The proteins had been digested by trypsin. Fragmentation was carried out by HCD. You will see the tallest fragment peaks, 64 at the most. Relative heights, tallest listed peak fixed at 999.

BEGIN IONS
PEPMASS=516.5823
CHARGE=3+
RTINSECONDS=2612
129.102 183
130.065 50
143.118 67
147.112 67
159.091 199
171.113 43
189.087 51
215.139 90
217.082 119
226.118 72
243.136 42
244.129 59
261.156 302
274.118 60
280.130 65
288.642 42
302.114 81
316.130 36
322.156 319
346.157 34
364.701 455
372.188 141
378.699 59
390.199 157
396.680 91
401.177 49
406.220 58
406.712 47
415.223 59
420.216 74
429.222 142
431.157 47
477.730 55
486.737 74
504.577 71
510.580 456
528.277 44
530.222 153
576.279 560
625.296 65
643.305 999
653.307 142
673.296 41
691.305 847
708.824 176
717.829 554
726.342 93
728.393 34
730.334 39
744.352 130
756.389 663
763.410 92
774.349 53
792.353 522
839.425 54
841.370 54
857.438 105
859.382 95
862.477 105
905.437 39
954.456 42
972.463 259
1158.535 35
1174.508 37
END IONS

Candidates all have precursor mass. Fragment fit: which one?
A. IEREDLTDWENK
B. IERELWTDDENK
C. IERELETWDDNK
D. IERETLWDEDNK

The peptide is IEREDLTDWENK (A). In terms of matched b and y ions, the counts are 23 for A, 8 for B, 6 for C and 6 for D.

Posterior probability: 99%
Peak labels: 129.102 (y1-18); 147.112 (y1); 159.091 (immonium W); 189.087 (internal-TD-28); 215.139 (a2); 217.082 (internal-TD); 243.136 (b2); 244.129 (y2-17); 261.156 (y2); 274.118 (internal-DW-28); 280.130 (y4-17^2+); 288.642 (y4^2+); 302.114 (internal-DW); 316.130 (internal-WE); 322.156 (b5^2+); 346.157 (y5^2+); 372.188 (y3-18); 378.699 (b6^2+); 390.199 (y3); 396.680 (y6^2+); 401.177 (internal-RED); 420.216 (b7-18^2+); 429.222 (b7^2+); 431.157 (internal-DWE); 477.730 (b8-18^2+); 486.737 (b8^2+); 510.580 (precursor-18^3+); 528.277 (b4); 530.222 (internal-ERED); 576.279 (y4); 625.296 (b5-18); 643.305 (b5); 653.307 (y10^2+); 673.296 (y5-18); 691.305 (y5); 708.824 (y11-18^2+); 717.829 (y11^2+); 728.393 (a6); 756.389 (b6); 774.349 (y6-18); 792.353 (y6); 839.425 (b7-18); 857.438 (b7); 905.437 (y7); 954.456 (b8-18); 972.463 (b8); 1158.535 (b9)